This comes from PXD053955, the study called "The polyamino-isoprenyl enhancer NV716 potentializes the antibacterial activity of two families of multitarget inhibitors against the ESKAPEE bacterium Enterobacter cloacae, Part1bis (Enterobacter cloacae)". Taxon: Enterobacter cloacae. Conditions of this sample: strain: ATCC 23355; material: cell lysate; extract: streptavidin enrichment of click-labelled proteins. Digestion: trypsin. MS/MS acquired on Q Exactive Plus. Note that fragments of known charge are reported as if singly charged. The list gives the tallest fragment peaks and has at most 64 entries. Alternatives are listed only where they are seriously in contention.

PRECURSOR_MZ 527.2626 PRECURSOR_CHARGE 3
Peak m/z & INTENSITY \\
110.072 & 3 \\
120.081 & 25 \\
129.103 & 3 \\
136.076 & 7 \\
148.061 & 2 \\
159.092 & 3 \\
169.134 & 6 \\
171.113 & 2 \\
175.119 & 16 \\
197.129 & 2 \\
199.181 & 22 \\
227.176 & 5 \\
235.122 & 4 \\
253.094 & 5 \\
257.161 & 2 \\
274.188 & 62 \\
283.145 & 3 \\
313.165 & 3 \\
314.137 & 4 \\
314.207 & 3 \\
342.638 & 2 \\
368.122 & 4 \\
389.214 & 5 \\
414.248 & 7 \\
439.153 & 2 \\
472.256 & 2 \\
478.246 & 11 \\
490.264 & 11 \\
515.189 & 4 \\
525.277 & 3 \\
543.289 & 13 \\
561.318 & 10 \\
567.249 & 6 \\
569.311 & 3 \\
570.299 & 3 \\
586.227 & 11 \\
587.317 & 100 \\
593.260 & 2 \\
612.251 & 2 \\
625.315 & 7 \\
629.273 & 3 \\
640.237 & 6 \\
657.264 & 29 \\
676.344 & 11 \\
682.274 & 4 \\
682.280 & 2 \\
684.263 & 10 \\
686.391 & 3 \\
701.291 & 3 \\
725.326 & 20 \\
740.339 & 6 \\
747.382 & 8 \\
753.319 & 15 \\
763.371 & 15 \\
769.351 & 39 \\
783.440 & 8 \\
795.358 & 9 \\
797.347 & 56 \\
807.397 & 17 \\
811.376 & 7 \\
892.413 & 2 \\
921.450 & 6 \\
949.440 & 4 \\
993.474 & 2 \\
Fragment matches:
169.13,internal PV-CO
171.11,internal LG
175.12,y1
197.13,internal PV
199.18,a2
227.18,b2
257.16,y2-NH3
274.19,y2
314.14,internal PTD
389.21,y3
472.26,y4-H2O
490.26,y4
569.31,y5-H2O
587.32,y5
684.26,b6
686.39,y6
769.35,a7
783.44,y7
797.35,b7
993.47,b9
Putative IDs:
1. LLGTC[Carbamidomethyl]DIPVPTDVR with an aluminium ion in place of three protons (+23.958 Da); the site is not settled, strong
Protein match: Phosphoglycerate kinase (pgk, A0A6S5JWX2)
Protein's organism: Enterobacter cloacae
Precursor neutral mass: 1578.766 Da